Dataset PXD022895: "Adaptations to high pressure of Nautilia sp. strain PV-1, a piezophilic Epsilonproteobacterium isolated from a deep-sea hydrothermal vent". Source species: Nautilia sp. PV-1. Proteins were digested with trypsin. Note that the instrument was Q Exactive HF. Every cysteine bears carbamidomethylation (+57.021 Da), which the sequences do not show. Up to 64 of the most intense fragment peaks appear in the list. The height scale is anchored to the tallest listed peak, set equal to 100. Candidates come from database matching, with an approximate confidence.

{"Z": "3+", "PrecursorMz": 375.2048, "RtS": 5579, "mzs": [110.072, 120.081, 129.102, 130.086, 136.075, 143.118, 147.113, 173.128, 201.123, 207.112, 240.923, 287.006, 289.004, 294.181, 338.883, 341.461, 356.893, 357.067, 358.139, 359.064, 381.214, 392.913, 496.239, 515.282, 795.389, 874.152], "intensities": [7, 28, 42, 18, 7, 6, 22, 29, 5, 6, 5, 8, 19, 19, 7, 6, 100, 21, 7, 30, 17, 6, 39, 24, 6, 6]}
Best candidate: SLKDALDSFK - confident
Chemical formula: C50H82N12O17 | Theoretical neutral mass: 1122.5921 Da | Precursor error: +0.4 ppm | Matched intensity: 51% | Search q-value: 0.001 | Source protein: Type II secretion system core protein G (gspG, B9L748) | Residues: 46-55 | Order not shown by the fragments: S1-L2, D4-A5
What each peak is:
y1-H2O	129.102
y4	496.239
a2	173.128
immonium F	120.081
b5	515.282
y1	147.113
y2	294.181
y1-NH3	130.086
y3	381.214
y7	795.389
b2	201.123